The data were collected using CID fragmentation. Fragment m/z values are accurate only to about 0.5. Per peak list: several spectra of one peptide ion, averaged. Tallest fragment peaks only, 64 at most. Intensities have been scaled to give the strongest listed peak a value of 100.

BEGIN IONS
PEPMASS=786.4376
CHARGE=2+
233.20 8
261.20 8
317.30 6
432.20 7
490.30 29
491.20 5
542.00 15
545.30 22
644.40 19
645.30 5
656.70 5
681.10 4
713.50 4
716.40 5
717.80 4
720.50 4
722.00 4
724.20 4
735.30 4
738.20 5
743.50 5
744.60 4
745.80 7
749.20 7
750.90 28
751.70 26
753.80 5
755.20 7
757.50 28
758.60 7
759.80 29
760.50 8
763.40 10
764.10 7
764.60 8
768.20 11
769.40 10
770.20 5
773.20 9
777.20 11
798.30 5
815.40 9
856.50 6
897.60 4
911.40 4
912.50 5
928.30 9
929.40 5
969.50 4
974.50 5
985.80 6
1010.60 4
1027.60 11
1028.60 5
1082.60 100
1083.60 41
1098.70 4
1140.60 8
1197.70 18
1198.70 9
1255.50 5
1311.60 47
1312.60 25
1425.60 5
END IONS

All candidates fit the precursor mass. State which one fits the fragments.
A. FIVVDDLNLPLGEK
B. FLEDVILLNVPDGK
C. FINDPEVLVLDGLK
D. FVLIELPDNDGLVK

C.

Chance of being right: 0.99
Peak annotations:
| m/z | ion |
|---|---|
| 317.30 | y3 |
| 432.20 | y4 |
| 545.30 | y5 |
| 644.40 | y6 |
| 757.50 | y7 |
| 856.50 | y8 |
| 1082.60 | y10 |
| 542.00 | y10^2 |
| 1197.70 | y11 |
| 1311.60 | y12 |
| 261.20 | b2 |
| 490.30 | b4 |
| 716.40 | b6 |
| 815.40 | b7 |
| 1027.60 | b9 |
| 1140.60 | b10 |
| 798.30 | b7-NH3 |
| 911.40 | b8-NH3 |
| 1010.60 | b9-NH3 |
| 233.20 | a2 |
| 777.20 | precursor-H2O^2 |
| 491.20 | b4 13C |
| 645.30 | y6 13C |
| 758.60 | y7 13C |
| 1028.60 | b9 13C |
| 1083.60 | y10 13C |
| 1198.70 | y11 13C |